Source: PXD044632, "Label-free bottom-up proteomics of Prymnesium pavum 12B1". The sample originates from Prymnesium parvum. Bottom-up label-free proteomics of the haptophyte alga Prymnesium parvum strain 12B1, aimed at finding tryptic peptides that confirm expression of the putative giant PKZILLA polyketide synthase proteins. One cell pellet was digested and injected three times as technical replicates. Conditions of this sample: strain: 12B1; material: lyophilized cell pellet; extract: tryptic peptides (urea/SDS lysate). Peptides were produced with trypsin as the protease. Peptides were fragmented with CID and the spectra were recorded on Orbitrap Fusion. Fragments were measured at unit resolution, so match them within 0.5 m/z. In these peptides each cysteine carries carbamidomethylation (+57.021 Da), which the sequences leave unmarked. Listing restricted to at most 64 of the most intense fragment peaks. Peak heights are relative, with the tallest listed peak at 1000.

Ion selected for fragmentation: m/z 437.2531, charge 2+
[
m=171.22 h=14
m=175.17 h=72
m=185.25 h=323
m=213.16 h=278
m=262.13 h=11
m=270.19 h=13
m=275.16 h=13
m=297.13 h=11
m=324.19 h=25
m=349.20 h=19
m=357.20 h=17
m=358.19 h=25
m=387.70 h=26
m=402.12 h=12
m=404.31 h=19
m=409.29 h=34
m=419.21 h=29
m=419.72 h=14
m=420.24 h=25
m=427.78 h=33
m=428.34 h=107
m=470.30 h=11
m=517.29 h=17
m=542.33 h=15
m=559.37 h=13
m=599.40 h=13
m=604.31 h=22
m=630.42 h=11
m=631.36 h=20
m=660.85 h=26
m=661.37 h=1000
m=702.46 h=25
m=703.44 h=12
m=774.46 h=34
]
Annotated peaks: 185.25 [a2], 213.16 [b2], 275.16 [y2], 357.20 [b4], 387.70 [y7++], 428.34 [prec-H2O++], 470.30 [b5], 604.31 [y5], 661.37 [y6], 774.46 [y7]
Top candidate: VIGSIEQK (99%)
Modified residues: none
Elemental formula: C38H68N10O13
Intensity explained: 78%
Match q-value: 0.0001
Precursor neutral mass: 872.492 Da